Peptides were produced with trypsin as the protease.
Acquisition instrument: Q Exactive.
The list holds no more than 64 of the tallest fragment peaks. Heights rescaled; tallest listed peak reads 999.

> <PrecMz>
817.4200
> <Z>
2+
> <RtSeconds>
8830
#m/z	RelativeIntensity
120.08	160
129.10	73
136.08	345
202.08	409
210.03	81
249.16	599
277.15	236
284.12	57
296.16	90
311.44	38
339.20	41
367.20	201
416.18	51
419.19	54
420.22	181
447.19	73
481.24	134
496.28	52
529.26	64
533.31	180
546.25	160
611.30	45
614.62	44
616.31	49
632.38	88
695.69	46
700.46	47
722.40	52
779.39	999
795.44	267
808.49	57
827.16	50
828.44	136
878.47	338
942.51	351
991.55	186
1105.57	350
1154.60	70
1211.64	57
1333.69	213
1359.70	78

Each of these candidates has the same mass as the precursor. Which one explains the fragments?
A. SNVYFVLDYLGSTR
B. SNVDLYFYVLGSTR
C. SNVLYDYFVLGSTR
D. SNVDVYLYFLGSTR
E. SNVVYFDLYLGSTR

B; SNVDLYFYVLGSTR. Tally of matched b and y ions: 4 for A, 10 for B, 7 for C, 5 for D and 4 for E.

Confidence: highly likely
Peak labels:
F immonium: 120.08
Y immonium: 136.08
b2: 202.08
b3-17: 284.12
b4: 416.18
y4: 420.22
b5: 529.26
y5: 533.31
y6: 632.38
y7: 795.44
y8: 942.51
y9: 1105.57
y11: 1333.69